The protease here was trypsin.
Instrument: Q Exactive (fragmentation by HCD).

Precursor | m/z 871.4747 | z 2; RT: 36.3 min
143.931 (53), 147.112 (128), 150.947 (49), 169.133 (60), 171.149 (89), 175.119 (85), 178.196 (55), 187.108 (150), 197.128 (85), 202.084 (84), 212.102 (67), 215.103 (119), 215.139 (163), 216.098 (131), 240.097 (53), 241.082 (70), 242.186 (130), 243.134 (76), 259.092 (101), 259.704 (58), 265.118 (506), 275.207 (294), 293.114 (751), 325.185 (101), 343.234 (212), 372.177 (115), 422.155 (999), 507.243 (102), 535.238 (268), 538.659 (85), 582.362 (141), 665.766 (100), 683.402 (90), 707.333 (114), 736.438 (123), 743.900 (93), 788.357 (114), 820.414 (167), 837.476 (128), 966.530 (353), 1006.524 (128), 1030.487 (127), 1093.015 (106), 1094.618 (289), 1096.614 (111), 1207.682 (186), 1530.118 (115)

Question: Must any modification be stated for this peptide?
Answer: No reportable modification.

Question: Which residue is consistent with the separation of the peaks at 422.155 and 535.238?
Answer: It works out to 113.083, which fits leucine or isoleucine (L/I) (residue mass 113.084).

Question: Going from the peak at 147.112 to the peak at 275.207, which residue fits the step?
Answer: The observed gap, 128.095, agrees with the residue mass of lysine (K), 128.095.

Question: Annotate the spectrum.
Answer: {"y1": 147.112, "y2": 275.207, "y6": 736.438, "y7": 837.476, "y8": 966.530, "y9": 1094.618, "y10": 1207.682, "b2": 293.114, "b3": 422.155, "b4": 535.238, "b8": 1006.524, "a2": 265.118, "a4": 507.243, "internal SN": 202.084, "internal EI-CO": 215.139, "internal EE-H2O": 241.082, "internal IK": 242.186, "internal EI": 243.134, "internal EE": 259.092, "internal EEI": 372.177}

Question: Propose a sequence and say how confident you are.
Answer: YEEIIKETSNFIKK
Probability correct: 99%

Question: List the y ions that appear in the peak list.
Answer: y1, y2, y6, y7, y8, y9 and y10.

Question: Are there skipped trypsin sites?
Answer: 2 in total, after K6 and K13.

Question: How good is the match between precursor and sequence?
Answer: With a calculated m/z of 871.4722, the error comes to +2.9 ppm.

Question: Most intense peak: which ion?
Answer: m/z 422.155 is b3: the first 3 residues (YEE), charge 1+.